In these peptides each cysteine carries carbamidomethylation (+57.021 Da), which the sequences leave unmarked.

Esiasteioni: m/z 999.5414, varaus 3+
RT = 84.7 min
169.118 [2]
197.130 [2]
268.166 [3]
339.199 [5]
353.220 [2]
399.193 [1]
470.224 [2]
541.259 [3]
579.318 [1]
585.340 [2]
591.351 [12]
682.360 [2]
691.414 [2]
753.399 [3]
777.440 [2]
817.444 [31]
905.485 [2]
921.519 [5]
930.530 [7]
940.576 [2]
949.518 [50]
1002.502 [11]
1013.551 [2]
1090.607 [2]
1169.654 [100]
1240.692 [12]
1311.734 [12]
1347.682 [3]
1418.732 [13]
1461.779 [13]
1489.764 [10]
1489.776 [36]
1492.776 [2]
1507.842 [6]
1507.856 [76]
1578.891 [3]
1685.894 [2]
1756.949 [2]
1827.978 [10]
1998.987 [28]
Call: TAPARANAPVPTEAAAPVAAPAALPEPSLFK [0.90]
Formula: C136H218N36O40 | Calculated mass: 2995.6131 Da | Precursor error: -3.6 ppm | Share of listed intensity explained: 84% | Bonds covered: 12 of 30 | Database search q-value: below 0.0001
Peaks accounted for: [(1169.654, "y11"), (1507.856, "y15"), (949.518, "b10"), (1489.776, "b16"), (817.444, "y7"), (1461.779, "a16"), (1418.732, "b15"), (591.351, "y5"), (1240.692, "y12"), (1311.734, "y13"), (1827.978, "b20"), (930.530, "y8"), (268.166, "APV internal"), (541.259, "PTEAAA internal"), (1347.682, "b14"), (1578.891, "y16"), (753.399, "b8"), (1685.894, "b18"), (1090.607, "b24++"), (905.485, "b20-H2O++"), (470.224, "PTEAA internal"), (585.340, "y11++"), (353.220, "PAAL internal"), (682.360, "b7"), (1756.949, "b19"), (197.130, "PV internal"), (579.318, "PAALPE internal")]

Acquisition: The sample was prepared from Pseudomonas fluorescens. Digestion of the proteins employed trypsin. The instrument used was TripleTOF 6600.